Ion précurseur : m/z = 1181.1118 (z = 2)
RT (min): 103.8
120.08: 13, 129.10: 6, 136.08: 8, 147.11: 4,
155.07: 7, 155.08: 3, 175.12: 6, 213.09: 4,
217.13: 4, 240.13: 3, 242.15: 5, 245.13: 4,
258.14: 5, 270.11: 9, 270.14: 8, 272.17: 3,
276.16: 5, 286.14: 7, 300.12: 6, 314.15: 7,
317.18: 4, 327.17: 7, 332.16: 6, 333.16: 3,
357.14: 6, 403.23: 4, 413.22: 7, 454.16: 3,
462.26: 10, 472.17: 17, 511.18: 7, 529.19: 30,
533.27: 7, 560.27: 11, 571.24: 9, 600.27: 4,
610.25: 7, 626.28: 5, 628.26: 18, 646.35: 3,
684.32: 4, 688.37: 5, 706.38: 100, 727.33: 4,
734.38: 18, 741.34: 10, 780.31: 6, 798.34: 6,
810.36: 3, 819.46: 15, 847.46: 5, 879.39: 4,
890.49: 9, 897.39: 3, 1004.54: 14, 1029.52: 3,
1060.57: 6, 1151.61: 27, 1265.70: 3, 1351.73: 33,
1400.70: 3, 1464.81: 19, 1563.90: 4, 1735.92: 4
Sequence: [+27.9949]-AAVGPDSGDVISIFNALPFSVEK (confidence 65%); alternatively AAVGPDS[+27.9949]GDVISIFNALPFSVEK (confidence 10%)
Peak labels, assuming the first: 147.11 y1, 276.16 y2, 462.26 y4, 706.38 y6, 819.46 y7, 890.49 y8, 1004.54 y9, 1151.61 y10, 1351.73 y12, 1464.81 y13, 1563.90 y14, 1735.92 y16, 270.14 b3, 327.17 b4, 626.28 b7, 798.34 b9, 897.39 b10, 129.10 y1-H2O, 258.14 y2-H2O, 688.37 y6-H2O, 780.31 b9-H2O, 879.39 b10-H2O, 242.15 a3, 155.08 GP internal, 213.09 PD internal, 217.13 PF-CO internal, 245.13 PF internal, 270.11 GPD internal, 300.12 PDS internal, 314.15 PFS-H2O internal, 332.16 PFS internal, 333.16 FNA internal, 357.14 GPDS internal, 472.17 PDSGD internal, 560.27 PFSVE internal, 571.24 PDSGDV internal, 120.08 immonium F

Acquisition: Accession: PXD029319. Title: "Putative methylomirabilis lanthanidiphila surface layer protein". Derived from Candidatus Methylomirabilis lanthanidiphila. The sample: material: enriched S-layer patches from bioreactor enrichment culture; medium: nitrite mineral medium with methane; extract: S-layer enrichment (SDS boiling, ultracentrifugation). Digest: trypsin. The instrument used was Q Exactive.